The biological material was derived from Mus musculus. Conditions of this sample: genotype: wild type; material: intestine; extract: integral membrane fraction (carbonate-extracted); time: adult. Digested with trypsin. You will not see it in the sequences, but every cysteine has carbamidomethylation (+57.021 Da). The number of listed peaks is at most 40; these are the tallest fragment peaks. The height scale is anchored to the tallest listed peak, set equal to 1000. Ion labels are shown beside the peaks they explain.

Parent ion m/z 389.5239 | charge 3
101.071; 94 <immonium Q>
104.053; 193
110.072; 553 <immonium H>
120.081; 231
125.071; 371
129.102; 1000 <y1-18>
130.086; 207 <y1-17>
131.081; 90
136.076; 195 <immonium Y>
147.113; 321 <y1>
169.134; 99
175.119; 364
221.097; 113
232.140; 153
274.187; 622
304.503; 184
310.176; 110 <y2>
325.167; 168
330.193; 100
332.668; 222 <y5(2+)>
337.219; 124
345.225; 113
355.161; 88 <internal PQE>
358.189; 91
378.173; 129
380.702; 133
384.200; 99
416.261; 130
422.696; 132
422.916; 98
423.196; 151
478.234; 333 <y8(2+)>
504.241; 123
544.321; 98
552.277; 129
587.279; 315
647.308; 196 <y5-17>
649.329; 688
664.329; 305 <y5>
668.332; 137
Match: NPPGHPQEYK (90%)
Mods: none | Molecular formula: C52H75N15O16 | Calculated mass: 1165.5516 Da | Explained intensity: 40% | Backbone bonds with an ion: 4 of 9 | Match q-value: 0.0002 | Neutral mass: 1165.550 Da